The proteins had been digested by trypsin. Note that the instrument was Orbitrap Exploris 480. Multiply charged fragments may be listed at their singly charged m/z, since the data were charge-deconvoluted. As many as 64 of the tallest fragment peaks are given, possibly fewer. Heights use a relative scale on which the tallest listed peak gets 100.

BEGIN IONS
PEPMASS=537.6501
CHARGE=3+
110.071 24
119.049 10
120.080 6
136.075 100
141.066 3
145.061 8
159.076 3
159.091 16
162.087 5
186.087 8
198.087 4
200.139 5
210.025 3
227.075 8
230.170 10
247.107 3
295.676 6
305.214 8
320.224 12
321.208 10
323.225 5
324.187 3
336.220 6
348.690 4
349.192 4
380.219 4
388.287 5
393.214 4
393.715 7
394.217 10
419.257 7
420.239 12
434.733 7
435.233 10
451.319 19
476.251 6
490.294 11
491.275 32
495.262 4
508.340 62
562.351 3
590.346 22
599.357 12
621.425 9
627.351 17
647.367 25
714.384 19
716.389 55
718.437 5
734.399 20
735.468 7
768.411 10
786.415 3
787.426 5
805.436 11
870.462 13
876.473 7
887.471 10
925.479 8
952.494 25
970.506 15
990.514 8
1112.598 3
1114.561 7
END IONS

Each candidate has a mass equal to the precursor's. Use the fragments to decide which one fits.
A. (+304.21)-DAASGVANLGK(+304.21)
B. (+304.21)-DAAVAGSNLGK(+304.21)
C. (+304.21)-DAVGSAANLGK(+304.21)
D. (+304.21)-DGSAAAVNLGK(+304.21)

(+304.21)-DAVGSAANLGK(+304.21), option C.

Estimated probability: 0.99
Ion assignments: y1+ at 451.319, y2+ at 508.340, y3+ at 621.425, y4+ at 735.468, b1+ at 420.239, b2+ at 491.275, b3+ at 590.346, b4+ at 647.367, b5+ at 734.399, b6+ at 805.436, b7+ at 876.473, b8+ at 990.514, y4-NH3+ at 718.437, b5-H2O+ at 716.389, b6-H2O+ at 787.426, a3+ at 562.351, whole tag at 305.214